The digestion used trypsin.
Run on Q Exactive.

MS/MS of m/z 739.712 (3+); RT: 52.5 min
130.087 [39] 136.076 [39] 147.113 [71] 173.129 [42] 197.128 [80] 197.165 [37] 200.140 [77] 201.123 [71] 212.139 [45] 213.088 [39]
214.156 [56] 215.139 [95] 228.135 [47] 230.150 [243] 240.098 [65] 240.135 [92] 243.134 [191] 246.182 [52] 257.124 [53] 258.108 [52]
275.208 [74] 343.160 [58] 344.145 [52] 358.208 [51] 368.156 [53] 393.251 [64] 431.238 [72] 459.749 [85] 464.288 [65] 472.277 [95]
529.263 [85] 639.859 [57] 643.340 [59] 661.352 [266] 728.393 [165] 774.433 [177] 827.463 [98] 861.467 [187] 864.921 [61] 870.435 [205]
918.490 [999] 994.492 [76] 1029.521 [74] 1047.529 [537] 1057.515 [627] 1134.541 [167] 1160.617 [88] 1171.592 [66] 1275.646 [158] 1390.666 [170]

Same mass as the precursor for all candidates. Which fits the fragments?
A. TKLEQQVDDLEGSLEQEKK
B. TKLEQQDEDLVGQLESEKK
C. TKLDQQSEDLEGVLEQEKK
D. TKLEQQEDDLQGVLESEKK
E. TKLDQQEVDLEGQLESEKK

Answer: A

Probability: 99%
Matched peaks:
- y1-NH3, 130.087
- y1, 147.113
- internal SL-CO, 173.129
- internal QV-CO, 200.140
- internal SL, 201.123
- b2-H2O, 212.139
- internal LE-CO, 215.139
- internal QV, 228.135
- b2, 230.150
- internal EQ-H2O, 240.098
- internal LE, 243.134
- internal QQ, 257.124
- internal EQ, 258.108
- y2, 275.208
- internal QVD, 343.160
- internal DDL, 344.145
- y7++, 431.238
- y8++, 459.749
- b4, 472.277
- b9++, 529.263
- y5-H2O, 643.340
- y5, 661.352
- b6, 728.393
- y6, 774.433
- b7, 827.463
- y7, 861.467
- y15-NH3++, 864.921
- y8, 918.490
- y17++, 994.492
- y9-H2O, 1029.521
- y9, 1047.529
- b9, 1057.515
- y10, 1160.617
- y11, 1275.646
- y12, 1390.666